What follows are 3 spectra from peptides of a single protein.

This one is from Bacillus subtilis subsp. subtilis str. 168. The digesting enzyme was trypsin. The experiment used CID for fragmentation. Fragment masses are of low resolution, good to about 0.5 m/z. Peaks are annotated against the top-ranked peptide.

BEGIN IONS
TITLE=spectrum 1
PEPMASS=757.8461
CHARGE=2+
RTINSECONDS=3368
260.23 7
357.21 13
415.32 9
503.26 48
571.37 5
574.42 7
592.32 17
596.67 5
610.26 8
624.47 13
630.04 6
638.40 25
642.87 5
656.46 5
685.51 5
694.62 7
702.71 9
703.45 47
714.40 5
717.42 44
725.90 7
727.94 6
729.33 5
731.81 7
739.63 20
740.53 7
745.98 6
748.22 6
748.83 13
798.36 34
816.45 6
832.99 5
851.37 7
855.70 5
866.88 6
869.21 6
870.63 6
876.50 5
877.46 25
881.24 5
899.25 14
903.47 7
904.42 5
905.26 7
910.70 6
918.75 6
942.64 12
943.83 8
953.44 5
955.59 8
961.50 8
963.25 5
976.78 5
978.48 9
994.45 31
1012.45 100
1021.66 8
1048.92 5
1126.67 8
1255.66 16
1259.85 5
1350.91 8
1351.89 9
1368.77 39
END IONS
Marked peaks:
260.23 y2
503.26 y4
717.42 y6
877.46 y7
638.40 b5
798.36 b6
899.25 b7
1012.45 b8
1126.67 b9
1255.66 b10
1368.77 b11
994.45 b8-H2O
610.26 a5
748.83 precursor-H2O²⁺
Call: FFDDLC(cam)TINEIQ
Confidence: 0.99
Runners-up: none

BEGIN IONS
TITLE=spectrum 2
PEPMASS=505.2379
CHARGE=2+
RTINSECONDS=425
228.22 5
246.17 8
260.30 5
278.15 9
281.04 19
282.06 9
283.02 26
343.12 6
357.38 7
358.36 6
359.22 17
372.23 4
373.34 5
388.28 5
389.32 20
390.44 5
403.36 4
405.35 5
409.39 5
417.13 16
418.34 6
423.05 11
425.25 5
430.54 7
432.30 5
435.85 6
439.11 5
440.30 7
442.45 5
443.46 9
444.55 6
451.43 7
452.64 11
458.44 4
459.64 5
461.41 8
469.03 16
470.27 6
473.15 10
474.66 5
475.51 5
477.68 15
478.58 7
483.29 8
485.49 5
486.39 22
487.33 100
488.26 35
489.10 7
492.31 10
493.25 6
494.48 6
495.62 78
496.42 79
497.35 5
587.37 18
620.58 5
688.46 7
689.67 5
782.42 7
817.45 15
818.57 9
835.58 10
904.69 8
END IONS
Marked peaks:
423.05 y4
782.42 y7
228.22 b2
357.38 b3
458.44 b4
587.37 b5
688.46 b6
817.45 b7
904.69 b8
440.30 b4-H2O
496.42 precursor-H2O²⁺
818.57 b7 13C
Call: VKETETESS
Confidence: 0.99
Runners-up: none

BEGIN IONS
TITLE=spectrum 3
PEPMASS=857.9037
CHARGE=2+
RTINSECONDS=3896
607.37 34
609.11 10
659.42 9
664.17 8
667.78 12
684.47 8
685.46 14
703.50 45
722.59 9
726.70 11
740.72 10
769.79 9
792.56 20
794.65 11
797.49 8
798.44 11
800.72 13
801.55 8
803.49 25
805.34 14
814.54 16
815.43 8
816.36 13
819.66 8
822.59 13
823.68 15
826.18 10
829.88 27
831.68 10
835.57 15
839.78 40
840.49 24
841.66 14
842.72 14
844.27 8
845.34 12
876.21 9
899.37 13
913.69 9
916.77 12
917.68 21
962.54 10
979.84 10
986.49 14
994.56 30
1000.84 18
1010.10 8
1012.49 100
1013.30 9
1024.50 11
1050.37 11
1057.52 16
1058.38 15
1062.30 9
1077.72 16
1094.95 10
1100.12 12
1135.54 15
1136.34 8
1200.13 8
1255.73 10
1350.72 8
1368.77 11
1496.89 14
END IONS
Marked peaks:
703.50 y6
917.68 y8
1077.72 y9
798.44 b6
1012.49 b8
1255.73 b10
1368.77 b11
1496.89 b12
685.46 y6-H2O
994.56 b8-H2O
1350.72 b11-H2O
1013.30 b8 13C
Call: FFDDLC(cam)TINEIQSL
Confidence: 0.99
Runners-up: none

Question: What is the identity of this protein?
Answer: Uncharacterized protein YerC (yerC, Q7BVT7).

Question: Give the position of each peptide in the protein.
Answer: FFDDLCTINEIQ (30-41), FFDDLCTINEIQSL (30-43), VKETETESS (94-102).

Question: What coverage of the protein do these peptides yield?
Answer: Residue count: 23 covered of 104 total (22%).